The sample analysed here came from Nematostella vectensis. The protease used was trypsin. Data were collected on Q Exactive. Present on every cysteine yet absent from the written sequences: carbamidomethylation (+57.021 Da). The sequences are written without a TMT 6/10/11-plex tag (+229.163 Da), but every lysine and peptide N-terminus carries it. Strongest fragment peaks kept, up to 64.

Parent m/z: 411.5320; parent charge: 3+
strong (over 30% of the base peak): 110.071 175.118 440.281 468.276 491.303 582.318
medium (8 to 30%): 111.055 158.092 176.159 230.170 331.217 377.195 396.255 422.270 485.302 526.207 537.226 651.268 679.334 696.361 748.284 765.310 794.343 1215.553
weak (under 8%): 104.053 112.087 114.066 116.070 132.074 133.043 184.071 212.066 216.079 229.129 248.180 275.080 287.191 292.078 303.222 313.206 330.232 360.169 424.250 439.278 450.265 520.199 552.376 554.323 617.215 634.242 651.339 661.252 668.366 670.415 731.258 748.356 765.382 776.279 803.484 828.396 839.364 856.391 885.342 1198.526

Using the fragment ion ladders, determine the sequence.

The precursor sits at m/z 411.5320 with charge 3+, so the neutral mass is 1231.574 Da.

For the y series, read from the C-terminus and start from water plus a proton (19.018):
y1 175.118: +156.100 = R
y3 377.195: +202.077 = a gap consistent with A + M, or D + S, or T + T
y4 537.226: +160.031 = C(+57.02)
y5 651.268: +114.042 = N
y6 765.310: +114.042 = N
Subtract the last y ion from the whole peptide (MH+): 467.27 = a gap consistent with H + T, after taking off the terminal +229.16

The b series goes from the N-terminus, and its starting value is a proton (1.007):
b1 331.217: +330.210 = T with the terminal +229.16
b2 468.276: +137.059 = H
b3 582.318: +114.042 = N
b4 696.361: +114.043 = N
b5 856.391: +160.030 = C(+57.02)
The gap from the last b ion to the whole peptide (MH+, less water) is 358.18, which corresponds to a stretch of undetermined residues

Reading, N- to C-terminus: THNNC(202.077 Da)R (unresolved stretches are given as masses).

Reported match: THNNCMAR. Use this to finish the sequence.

- MA: calculated 202.078, observed 202.077
Whole peptide: calculated 1231.575 Da, measured 1231.574.

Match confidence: very high
Ion assignments: 104.053 [immonium M], 110.071 [immonium H], 112.087 [immonium R-NH3], 133.043 [immonium C(cam)], 158.092 [y1-NH3], 175.118 [y1], 229.129 [y2-NH3], 230.170 [tag ion], 275.080 [NC internal], 292.078 [CM internal], 303.222 [a1], 331.217 [b1], 360.169 [y3-NH3], 377.195 [y3], 440.281 [a2], 450.265 [b2-H2O], 468.276 [b2], 520.199 [y4-NH3], 537.226 [y4], 554.323 [a3], 582.318 [b3], 634.242 [y5-NH3], 651.268 [y5], 668.366 [a4], 679.334 [b4-NH3], 696.361 [b4], 748.284 [y6-NH3], 765.310 [y6], 828.396 [a5], 839.364 [b5-NH3], 856.391 [b5], 885.342 [y7-NH3]